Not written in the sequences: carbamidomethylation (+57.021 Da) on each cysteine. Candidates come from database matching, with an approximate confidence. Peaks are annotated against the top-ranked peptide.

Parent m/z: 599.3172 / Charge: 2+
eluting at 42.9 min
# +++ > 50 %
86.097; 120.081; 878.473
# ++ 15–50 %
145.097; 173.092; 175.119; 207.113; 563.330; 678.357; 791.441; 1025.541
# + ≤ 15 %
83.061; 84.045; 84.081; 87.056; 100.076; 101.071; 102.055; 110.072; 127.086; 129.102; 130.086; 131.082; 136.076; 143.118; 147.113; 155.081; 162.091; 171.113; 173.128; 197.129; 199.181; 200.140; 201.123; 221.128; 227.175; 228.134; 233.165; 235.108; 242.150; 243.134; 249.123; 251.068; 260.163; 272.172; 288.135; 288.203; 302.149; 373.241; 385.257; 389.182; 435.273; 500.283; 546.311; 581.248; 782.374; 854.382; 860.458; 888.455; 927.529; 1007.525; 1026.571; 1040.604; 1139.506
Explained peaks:
175.119	y1 +R
288.203	y2 +L
435.273	y3 +F
563.330	y4 +Q
678.357	y5 +D
791.441	y6 +L
878.473	y7 +S
1025.541	y8 +F
173.092	b2 +AT
860.458	y7-H2O
1007.525	y8-H2O
155.081	b2-H2O
302.149	b3-H2O
389.182	b4-H2O
145.097	a2
173.128	internal SL-CO
201.123	internal SL
207.113	internal FS-CO
221.128	internal TF-CO
235.108	internal FS
249.123	internal TF
84.045	imm. Q-NH3
86.097	imm. L/I
101.071	imm. Q
120.081	imm. F
Putative peptide: ATFSLDQFLR (99%)
Modifications: none | Chemical formula: C55H84N14O16 | Monoisotopic mass: 1196.6190 Da | Error: +0.7 ppm | Matched intensity: 69% | Cleavages seen: 8 of 9 | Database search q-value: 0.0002 | Protein match: Calpain catalytic domain-containing protein (pdam_00019720, A0A3M6TZA6) | Residues: 645-654 | Precursor neutral mass: 1196.620 Da | Order taken from the database: A1-T2

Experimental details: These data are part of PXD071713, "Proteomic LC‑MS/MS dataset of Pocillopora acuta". Species sampled: Pocillopora acuta. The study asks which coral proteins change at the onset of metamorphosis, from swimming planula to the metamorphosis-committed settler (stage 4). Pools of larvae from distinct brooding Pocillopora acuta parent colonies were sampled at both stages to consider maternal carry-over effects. Experimental condition: material: whole larvae (pool of 10); time: stage 4 settler. The protease used was trypsin. Instrument used: Q Exactive HF. Fragmentation used: HCD.